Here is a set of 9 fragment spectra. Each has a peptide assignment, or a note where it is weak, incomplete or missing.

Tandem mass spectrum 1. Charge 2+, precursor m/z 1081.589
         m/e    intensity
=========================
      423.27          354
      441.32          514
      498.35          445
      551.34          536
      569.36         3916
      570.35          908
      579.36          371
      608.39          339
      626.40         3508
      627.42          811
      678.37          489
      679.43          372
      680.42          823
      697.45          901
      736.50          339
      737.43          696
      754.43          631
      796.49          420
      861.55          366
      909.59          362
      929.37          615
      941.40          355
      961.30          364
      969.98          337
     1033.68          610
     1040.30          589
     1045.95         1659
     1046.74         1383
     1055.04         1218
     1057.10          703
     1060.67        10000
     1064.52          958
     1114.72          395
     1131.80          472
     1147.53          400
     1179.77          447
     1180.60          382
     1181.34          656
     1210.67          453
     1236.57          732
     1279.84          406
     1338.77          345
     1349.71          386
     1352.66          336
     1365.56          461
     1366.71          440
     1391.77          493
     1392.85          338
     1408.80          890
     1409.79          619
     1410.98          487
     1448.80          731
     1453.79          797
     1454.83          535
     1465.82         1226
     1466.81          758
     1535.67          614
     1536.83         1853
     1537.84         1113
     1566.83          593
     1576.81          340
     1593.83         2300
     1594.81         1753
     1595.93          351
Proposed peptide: no confident match

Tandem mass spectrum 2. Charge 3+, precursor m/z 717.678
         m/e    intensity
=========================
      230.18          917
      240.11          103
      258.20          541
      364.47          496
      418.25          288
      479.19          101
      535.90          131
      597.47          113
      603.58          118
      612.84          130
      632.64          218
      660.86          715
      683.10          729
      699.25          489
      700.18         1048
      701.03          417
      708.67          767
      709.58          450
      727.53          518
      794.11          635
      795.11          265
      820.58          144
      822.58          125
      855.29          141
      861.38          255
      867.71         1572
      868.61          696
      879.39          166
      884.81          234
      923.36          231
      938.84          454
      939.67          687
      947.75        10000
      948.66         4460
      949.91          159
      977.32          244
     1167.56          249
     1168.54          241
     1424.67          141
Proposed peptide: [+57.0215]-SIC[+57.0215]FENC[+57.0215]LNNDPEILKK
Reliability: doubtful
Peak assignments: {"727.53": "y6", "364.47": "y6(2+)", "794.11": "y13(2+)", "867.71": "y14(2+) +F", "947.75": "y15(2+) +C[+57.0215]", "258.20": "b2 +[+57.0215]-SI", "418.25": "b3 +C[+57.0215]", "1424.67": "b11", "230.18": "a2"}

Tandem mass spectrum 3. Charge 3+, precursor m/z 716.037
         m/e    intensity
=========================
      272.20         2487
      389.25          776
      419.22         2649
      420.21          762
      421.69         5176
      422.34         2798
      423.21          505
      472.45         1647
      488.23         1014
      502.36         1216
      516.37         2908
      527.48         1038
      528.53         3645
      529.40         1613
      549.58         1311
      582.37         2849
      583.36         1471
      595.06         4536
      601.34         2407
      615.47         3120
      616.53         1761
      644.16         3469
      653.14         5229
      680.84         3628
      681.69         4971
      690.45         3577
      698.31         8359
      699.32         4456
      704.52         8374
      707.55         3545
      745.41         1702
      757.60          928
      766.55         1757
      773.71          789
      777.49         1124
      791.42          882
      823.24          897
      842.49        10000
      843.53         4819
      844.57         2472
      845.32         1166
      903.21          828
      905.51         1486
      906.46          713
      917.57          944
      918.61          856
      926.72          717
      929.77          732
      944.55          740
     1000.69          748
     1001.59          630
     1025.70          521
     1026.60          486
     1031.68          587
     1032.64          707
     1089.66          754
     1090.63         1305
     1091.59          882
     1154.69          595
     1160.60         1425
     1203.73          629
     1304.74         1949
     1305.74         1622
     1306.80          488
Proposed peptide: KLFILTSNNN[+0.9840]GTPYYFPR
Reliability: fairly confident
Bonds covered: 11 of 17
Protein: Small ribosomal subunit protein mS42 (RSM26, P47141)
Peak assignments: {"272.20": "y2 +PR", "419.22": "y3 +F", "582.37": "y4 +Y", "745.41": "y5 +Y", "842.49": "y6 +P", "421.69": "y6(2+)", "472.45": "y7(2+) +T", "766.55": "y13(2+)", "823.24": "y14(2+) +L", "389.25": "b3 +KLF", "502.36": "b4 +I", "917.57": "b8", "1031.68": "b9 +N", "516.37": "b9(2+)", "1203.73": "b11 +N[+0.9840]G", "1304.74": "b12 +T", "653.14": "b12(2+)", "757.60": "y13-H2O(2+)", "615.47": "b5 or y10(2+)", "420.21": "y3 M+1", "583.36": "y4 M+1", "843.53": "y6 M+1", "1305.74": "b12 M+1"}

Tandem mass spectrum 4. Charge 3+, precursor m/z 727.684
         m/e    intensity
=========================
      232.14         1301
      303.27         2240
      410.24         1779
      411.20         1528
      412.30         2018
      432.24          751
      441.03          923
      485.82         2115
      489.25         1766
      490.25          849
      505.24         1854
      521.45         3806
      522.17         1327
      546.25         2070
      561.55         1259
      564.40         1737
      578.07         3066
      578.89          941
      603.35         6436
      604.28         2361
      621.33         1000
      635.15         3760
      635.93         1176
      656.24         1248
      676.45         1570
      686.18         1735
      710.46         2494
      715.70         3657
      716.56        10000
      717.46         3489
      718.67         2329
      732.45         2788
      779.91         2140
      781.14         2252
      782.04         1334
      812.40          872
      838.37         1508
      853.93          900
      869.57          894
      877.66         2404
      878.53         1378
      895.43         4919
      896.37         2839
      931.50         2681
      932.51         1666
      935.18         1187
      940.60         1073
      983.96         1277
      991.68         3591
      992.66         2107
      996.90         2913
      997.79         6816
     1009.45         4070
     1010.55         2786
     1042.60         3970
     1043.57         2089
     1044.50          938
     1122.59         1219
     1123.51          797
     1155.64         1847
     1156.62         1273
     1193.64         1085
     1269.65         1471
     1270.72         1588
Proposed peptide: QALDLYHFALNYENE[+57.0215]AGR
Reliability: tentative
Alternative assignments: QALDLYHFALNYE[+57.0215]NEAGR (doubtful)
The peaks do not settle the modification site.
Peak assignments (first sequence): {"232.14": "y2 +GR", "303.27": "y3 +A", "489.25": "y4 +E[+57.0215]", "603.35": "y5 +N", "732.45": "y6 +E", "895.43": "y7 +Y", "1009.45": "y8 +N", "505.24": "y8(2+)", "1122.59": "y9 +L", "1193.64": "y10 +A", "877.66": "y14(2+)", "935.18": "y15(2+) +D", "991.68": "y16(2+) +L", "410.24": "b4-H2O", "521.45": "b9-H2O(2+)", "578.07": "b10-H2O(2+)", "635.15": "b11-H2O(2+)", "716.56": "b12-H2O(2+)", "781.14": "b13-H2O(2+)", "676.45": "a6", "604.28": "y5 M+1", "896.37": "y7 M+1", "1010.55": "y8 M+1", "1123.51": "y9 M+1"}

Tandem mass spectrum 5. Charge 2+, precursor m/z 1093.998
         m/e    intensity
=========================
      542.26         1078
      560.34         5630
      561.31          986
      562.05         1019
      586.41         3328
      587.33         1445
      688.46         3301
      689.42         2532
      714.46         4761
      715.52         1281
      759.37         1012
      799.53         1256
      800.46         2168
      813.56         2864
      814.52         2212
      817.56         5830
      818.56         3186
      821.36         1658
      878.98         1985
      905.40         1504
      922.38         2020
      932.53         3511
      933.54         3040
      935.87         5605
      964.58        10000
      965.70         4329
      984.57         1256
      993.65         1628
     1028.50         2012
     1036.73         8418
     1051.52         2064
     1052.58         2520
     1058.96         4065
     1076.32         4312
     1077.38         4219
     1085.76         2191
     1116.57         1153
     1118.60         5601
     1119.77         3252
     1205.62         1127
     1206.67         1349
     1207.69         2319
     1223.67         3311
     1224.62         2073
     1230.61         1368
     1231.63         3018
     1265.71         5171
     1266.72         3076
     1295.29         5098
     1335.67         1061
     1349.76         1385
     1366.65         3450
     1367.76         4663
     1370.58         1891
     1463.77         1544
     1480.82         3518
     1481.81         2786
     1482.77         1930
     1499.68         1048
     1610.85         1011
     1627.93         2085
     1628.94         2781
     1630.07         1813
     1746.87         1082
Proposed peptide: N[+0.9840]SDLEFNTFWDEKGNEIK
Reliability: tentative
Alternative assignments: NSDLEFN[+0.9840]TFWDEKGNEIK (doubtful)
The peaks do not settle the modification site.
Peak assignments (first sequence): {"560.34": "y5", "688.46": "y6 +K", "817.56": "y7 +E", "932.53": "y8 +D", "1118.60": "y9 +W", "1265.71": "y10 +F", "1366.65": "y11 +T", "1480.82": "y12 +N", "878.98": "y14(2+) +EF", "1036.73": "y17(2+) +SDL", "821.36": "b7", "922.38": "b8 +T", "1370.58": "b11 +FWD", "1499.68": "b12 +E", "964.58": "b16(2+)", "799.53": "y7-H2O", "800.46": "y7-NH3", "1349.76": "y11-NH3", "1463.77": "y12-NH3", "1610.85": "y13-NH3", "542.26": "b5-H2O", "905.40": "b8-NH3", "1051.52": "b9-H2O", "1627.93": "y13 or b13", "561.31": "y5 M+1", "818.56": "y7 M+1", "1119.77": "y9 M+1", "1266.72": "y10 M+1", "1481.81": "y12 M+1"}

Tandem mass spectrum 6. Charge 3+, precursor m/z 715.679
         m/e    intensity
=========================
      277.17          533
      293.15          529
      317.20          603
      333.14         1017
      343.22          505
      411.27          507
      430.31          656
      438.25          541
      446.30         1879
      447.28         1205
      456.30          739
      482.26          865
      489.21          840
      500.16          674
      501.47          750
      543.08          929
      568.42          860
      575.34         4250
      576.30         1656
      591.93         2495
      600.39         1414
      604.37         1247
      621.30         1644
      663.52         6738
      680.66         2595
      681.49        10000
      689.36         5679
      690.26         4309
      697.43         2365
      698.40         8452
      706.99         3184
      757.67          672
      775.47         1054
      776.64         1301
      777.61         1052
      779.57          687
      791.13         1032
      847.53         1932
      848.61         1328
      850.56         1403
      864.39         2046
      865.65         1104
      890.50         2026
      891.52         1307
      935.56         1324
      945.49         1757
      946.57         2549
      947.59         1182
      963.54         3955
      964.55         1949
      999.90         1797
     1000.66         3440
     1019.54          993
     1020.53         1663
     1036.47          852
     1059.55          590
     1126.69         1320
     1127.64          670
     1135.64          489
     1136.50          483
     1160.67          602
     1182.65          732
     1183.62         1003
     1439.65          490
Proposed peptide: IYNTEGSVVYEDSLELE[+57.0215]K
Reliability: leaning
Peak assignments: {"333.14": "y2 +E[+57.0215]K", "446.30": "y3 +L", "575.34": "y4 +E", "775.47": "y6 +SL", "890.50": "y7 +D", "1019.54": "y8 +E", "1182.65": "y9 +Y", "591.93": "y9(2+)", "277.17": "b2 +IY", "621.30": "b5 +NTE", "864.39": "b8 +GSV", "963.54": "b9 +V", "482.26": "b9(2+)", "1126.69": "b10 +Y", "850.56": "b15(2+)", "999.90": "b17(2+) +LE[+57.0215]", "604.37": "b5-NH3", "945.49": "b9-H2O", "1439.65": "b13-H2O", "576.30": "y4 M+1", "891.52": "y7 M+1", "964.55": "b9 M+1", "1127.64": "b10 M+1"}

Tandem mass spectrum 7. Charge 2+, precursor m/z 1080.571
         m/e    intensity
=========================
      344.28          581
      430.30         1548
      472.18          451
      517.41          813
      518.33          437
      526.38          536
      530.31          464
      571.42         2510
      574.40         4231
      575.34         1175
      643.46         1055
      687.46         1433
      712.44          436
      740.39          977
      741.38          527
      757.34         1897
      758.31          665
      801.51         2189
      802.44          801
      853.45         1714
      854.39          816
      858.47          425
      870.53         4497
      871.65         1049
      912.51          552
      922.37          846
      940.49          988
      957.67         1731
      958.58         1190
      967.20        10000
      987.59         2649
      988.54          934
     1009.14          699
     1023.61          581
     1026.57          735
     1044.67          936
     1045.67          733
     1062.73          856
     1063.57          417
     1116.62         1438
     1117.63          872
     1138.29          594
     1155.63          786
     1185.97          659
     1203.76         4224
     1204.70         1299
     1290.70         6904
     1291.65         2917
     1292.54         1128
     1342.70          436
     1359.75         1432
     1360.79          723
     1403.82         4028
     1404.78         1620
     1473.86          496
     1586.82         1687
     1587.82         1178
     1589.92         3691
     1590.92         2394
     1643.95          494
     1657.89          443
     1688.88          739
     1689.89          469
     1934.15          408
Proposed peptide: NLPFVWLSSEE[+57.0215]NIGSGLLK
Reliability: fairly confident
Bonds covered: 14 of 18
Protein: SWI/SNF chromatin-remodeling complex subunit SWI1 (SWI1, P09547)
Peak assignments: {"430.30": "y4", "517.41": "y5 +S", "574.40": "y6 +G", "687.46": "y7 +I", "801.51": "y8 +N", "987.59": "y9 +E[+57.0215]", "1116.62": "y10 +E", "1203.76": "y11 +S", "1290.70": "y12 +S", "1403.82": "y13 +L", "1589.92": "y14 +W", "1688.88": "y15 +V", "967.20": "y17(2+) +PF", "1023.61": "y18(2+) +L", "472.18": "b4", "571.42": "b5 +V", "757.34": "b6 +W", "870.53": "b7 +L", "957.67": "b8 +S", "1044.67": "b9 +S", "1359.75": "b11 +EE[+57.0215]", "1473.86": "b12 +N", "1586.82": "b13 +I", "1643.95": "b14 +G", "740.39": "b6-NH3", "853.45": "b7-NH3", "940.49": "b8-NH3", "1026.57": "b9-H2O", "1155.63": "b10-H2O", "1342.70": "b11-NH3", "575.34": "y6 M+1", "741.38": "b6-NH3 M+1", "758.31": "b6 M+1", "802.44": "y8 M+1", "854.39": "b7-NH3 M+1", "871.65": "b7 M+1", "958.58": "b8 M+1", "988.54": "y9 M+1", "1045.67": "b9 M+1", "1117.63": "y10 M+1", "1204.70": "y11 M+1", "1291.65": "y12 M+1", "1360.79": "b11 M+1", "1404.78": "y13 M+1", "1587.82": "b13 M+1", "1590.92": "y14 M+1", "1689.89": "y15 M+1"}

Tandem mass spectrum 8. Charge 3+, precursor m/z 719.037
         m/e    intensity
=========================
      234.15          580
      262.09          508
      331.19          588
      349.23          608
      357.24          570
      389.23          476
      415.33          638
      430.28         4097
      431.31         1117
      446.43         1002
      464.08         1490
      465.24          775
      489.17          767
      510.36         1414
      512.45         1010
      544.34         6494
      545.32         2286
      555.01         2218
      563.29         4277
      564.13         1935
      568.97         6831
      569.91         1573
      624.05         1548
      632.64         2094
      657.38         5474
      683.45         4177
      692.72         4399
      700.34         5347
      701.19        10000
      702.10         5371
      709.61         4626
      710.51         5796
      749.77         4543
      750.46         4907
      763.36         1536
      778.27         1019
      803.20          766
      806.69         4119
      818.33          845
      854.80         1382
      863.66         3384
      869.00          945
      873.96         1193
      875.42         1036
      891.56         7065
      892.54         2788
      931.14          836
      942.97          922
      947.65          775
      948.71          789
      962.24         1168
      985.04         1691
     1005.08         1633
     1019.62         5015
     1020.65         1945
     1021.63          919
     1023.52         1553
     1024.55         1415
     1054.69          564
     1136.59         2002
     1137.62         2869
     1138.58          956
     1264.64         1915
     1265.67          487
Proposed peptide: [+57.0215]-HLGVVGEC[+57.0215]NIQYALNPVSK
Reliability: tentative
Alternative assignments: H[+57.0215]LGVVGEC[+57.0215]NIQYALNPVSK (doubtful); HLGVVGE[+57.0215]C[+57.0215]NIQYALNPVSK (doubtful)
The peaks do not settle the modification site.
Peak assignments (first sequence): {"234.15": "y2 +SK", "430.28": "y4 +PV", "544.34": "y5 +N", "657.38": "y6 +L", "891.56": "y8 +YA", "1019.62": "y9 +Q", "510.36": "y9(2+)", "563.29": "b5", "1023.52": "b9", "512.45": "b9(2+)", "1136.59": "b10 +I", "568.97": "b10(2+)", "1264.64": "b11 +Q", "749.77": "b13(2+) +YA", "806.69": "b14(2+) +L", "863.66": "b15(2+) +N", "1005.08": "b18(2+) +PVS", "624.05": "y11(2+) or b11-H2O(2+)", "431.31": "y4 M+1", "564.13": "b5 M+1", "892.54": "y8 M+1", "1020.65": "y9 M+1", "1265.67": "b11 M+1"}

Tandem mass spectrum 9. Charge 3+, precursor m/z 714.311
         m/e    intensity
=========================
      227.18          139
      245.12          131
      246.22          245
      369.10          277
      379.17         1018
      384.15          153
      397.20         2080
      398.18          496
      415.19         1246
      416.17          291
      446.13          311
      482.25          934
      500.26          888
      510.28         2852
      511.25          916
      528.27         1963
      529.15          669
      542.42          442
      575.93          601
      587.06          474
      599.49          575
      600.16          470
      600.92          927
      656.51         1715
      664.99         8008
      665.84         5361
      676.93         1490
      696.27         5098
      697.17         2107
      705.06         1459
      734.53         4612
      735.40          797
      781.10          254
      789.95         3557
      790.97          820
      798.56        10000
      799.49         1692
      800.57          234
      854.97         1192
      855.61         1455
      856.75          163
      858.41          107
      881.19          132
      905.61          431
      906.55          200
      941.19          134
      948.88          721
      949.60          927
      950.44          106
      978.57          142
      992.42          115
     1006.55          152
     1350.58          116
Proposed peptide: EDSTIQDSN[+0.9840]GDVKNM[+15.9949]EDVK
Reliability: fairly confident
Bonds covered: 9 of 18
Protein: SWI/SNF complex subunit SWI3 (SWI3, P32591)
Peak assignments: {"246.22": "y2 +VK", "575.93": "y10(2+)", "676.93": "y12(2+) +SN[+0.9840]", "734.53": "y13(2+) +D", "798.56": "y14(2+) +Q", "854.97": "y15(2+) +I", "905.61": "y16(2+) +T", "245.12": "b2 +ED", "696.27": "b13(2+)", "415.19": "b4-H2O", "528.27": "b5-H2O", "416.17": "b4-H2O M+1", "529.15": "b5-H2O M+1"}

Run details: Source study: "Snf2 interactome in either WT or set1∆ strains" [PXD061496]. The biological source of the sample is Saccharomyces cerevisiae. Cleaved with trypsin. Data acquired on Orbitrap Fusion. Fragment tolerance: 0.5 m/z.